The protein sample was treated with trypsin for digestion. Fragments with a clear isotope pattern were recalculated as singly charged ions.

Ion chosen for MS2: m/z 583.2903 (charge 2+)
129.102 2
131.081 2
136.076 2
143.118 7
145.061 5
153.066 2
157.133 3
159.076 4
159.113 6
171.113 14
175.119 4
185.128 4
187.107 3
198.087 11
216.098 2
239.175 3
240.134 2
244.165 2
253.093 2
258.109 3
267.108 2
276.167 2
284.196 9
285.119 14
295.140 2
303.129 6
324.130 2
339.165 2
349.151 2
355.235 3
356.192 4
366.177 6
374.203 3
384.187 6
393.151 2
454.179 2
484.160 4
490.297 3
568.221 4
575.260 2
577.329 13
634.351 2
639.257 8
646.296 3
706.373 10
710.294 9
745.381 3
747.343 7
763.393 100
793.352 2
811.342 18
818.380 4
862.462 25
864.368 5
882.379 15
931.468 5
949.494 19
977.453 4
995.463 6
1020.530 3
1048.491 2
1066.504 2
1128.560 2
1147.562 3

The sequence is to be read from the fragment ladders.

A precursor at m/z 583.2903 with charge 2+ means a neutral mass of 1164.566 Da.

For the y series, read from the C-terminus and start from water plus a proton (19.018):
y ion 454.179: +435.161 = residues not identified by this step
y ion 568.221: +114.042 = N
y ion 639.257: +71.036 = A
y ion 710.294: +71.037 = A
y ion 811.342: +101.048 = T
y ion 882.379: +71.037 = A
y ion 995.463: +113.084 = L/I
y ion 1066.504: +71.041 = A
What remains between the final y ion and the whole peptide (MH+)? 99.07 = V

With a proton (1.007) as the starting point, the b ladder from the N-terminus reads:
b2 171.113: +170.106 = maybe A + V, or G + L/I; order not shown
b3 284.196: +113.083 = L/I
b4 355.235: +71.039 = A

The steps fix VALATAAN[gap 435.161], where a mass stands for residues that they leave open. Leu and Ile weigh the same, so both are written L.

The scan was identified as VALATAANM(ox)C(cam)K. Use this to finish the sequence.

The gap of 435.161 is M(ox)C(cam)K, calculated 435.161.
Calculated mass 1164.563 Da; observed 1164.566 Da.

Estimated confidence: high
Interpreted peaks: y3 (454.179), y4 (568.221), y5 (639.257), y6 (710.294), y7 (811.342), y8 (882.379), y9 (995.463), y10 (1066.504), b2 (171.113), b3 (284.196), b4 (355.235), y1-H2O (129.102), y5-CH4SO (575.260), y6-CH4SO (646.296), y7-CH4SO (747.343), y8-CH4SO (818.380), y8-H2O (864.368), y9-CH4SO (931.468), y9-H2O (977.453), y10-H2O (1048.491), a2 (143.118)